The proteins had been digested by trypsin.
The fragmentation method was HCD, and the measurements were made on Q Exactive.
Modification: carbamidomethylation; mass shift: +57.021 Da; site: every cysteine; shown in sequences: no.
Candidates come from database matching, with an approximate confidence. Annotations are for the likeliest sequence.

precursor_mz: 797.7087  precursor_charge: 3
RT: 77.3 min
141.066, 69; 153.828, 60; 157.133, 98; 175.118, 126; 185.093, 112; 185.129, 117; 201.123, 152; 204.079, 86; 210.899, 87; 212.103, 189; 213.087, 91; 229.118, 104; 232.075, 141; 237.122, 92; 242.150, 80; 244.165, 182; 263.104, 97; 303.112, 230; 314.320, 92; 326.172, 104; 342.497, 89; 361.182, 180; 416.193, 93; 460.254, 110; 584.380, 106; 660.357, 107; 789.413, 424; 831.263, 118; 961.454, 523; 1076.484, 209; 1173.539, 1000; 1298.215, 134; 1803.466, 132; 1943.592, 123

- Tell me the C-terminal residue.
  The residue is arginine (R).

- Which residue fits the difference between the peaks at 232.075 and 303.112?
  Difference 71.037, in line with alanine (A) (residue mass 71.037).

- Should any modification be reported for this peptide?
  No, there is none to report.

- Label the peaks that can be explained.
  175.118 → y1 +R
361.182 → y3 +GE
460.254 → y4 +V
660.357 → y6 +TV
789.413 → y7 +E
961.454 → y9 +GD
1076.484 → y10 +D
1173.539 → y11 +P
232.075 → b2 +AC
303.112 → b3 +A
416.193 → b4 +L
204.079 → a2
157.133 → int AL-28
185.093 → int PD-28
185.129 → int AL
201.123 → int TV
213.087 → int PD
229.118 → int LD
242.150 → int QL
263.104 → int DF
326.172 → int LPD

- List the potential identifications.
  ACALLDDFAQLPDGDETVVGER
Confidence: near certain, 99%

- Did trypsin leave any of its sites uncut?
  No missed sites.